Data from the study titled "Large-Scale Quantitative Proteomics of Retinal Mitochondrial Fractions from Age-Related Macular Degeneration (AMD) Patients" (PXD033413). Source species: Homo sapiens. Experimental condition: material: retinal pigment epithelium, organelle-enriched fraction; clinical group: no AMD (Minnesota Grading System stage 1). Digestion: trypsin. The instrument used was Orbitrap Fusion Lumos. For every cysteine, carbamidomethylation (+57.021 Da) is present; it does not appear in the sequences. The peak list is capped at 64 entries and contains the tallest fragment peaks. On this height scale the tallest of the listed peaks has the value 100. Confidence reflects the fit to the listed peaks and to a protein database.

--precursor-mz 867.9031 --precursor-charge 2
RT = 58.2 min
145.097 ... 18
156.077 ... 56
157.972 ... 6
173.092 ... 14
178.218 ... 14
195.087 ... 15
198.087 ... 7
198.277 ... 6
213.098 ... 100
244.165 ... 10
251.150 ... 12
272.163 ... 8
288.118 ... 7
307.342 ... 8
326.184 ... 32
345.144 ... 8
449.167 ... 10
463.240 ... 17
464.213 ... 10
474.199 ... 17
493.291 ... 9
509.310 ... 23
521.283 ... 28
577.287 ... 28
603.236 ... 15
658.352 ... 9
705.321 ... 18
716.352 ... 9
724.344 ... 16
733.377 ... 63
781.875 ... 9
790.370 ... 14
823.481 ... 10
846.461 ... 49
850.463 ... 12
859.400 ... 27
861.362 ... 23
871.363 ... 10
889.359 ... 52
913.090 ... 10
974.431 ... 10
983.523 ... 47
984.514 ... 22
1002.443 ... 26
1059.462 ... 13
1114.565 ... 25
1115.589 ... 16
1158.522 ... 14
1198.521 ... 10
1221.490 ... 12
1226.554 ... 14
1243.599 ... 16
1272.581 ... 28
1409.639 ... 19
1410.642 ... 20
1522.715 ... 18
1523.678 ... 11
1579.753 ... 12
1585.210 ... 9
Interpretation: TADGFEMHIGVNHLGH
Posterior probability: 99%
Other possibilities: n/a
Formula: C75H111N23O23S | Cleavages seen: 14 of 15 | Organism: Homo sapiens | Precursor neutral mass: 1733.792 Da | Specificity: one end was not made by the enzyme
Ion assignments:
145.097 ... 18 = a(2)
156.077 ... 56 = y(1)
157.972 ... 6 = unknown
173.092 ... 14 = b(2)
178.218 ... 14 = unknown
195.087 ... 15 = y(2)-18
198.087 ... 7 = unknown
198.277 ... 6 = unknown
213.098 ... 100 = y(2)
244.165 ... 10 = unknown
251.150 ... 12 = internal HI
272.163 ... 8 = unknown
288.118 ... 7 = b(3)
307.342 ... 8 = unknown
326.184 ... 32 = y(3)
345.144 ... 8 = b(4)
449.167 ... 10 = internal DGFE
463.240 ... 17 = y(4)
464.213 ... 10 = unknown
474.199 ... 17 = b(5)-18
493.291 ... 9 = unknown
509.310 ... 23 = unknown
521.283 ... 28 = unknown
577.287 ... 28 = y(5)
603.236 ... 15 = b(6)-18
658.352 ... 9 = unknown
705.321 ... 18 = b(13)(2+)
716.352 ... 9 = y(7)-17
724.344 ... 16 = y(13)(2+)
733.377 ... 63 = y(7)
781.875 ... 9 = y(14)(2+)
790.370 ... 14 = b(15)(2+)
823.481 ... 10 = unknown
846.461 ... 49 = y(8)
850.463 ... 12 = unknown
859.400 ... 27 = precursor-17(2+)
861.362 ... 23 = a(8)
871.363 ... 10 = unknown
889.359 ... 52 = b(8)
913.090 ... 10 = unknown
974.431 ... 10 = unknown
983.523 ... 47 = y(9)
984.514 ... 22 = unknown
1002.443 ... 26 = b(9)
1059.462 ... 13 = b(10)
1114.565 ... 25 = y(10)
1115.589 ... 16 = unknown
1158.522 ... 14 = b(11)
1198.521 ... 10 = unknown
1221.490 ... 12 = unknown
1226.554 ... 14 = y(11)-17
1243.599 ... 16 = y(11)
1272.581 ... 28 = b(12)
1409.639 ... 19 = b(13)
1410.642 ... 20 = b(13) 13C
1522.715 ... 18 = b(14)
1523.678 ... 11 = unknown
1579.753 ... 12 = b(15)
1585.210 ... 9 = unknown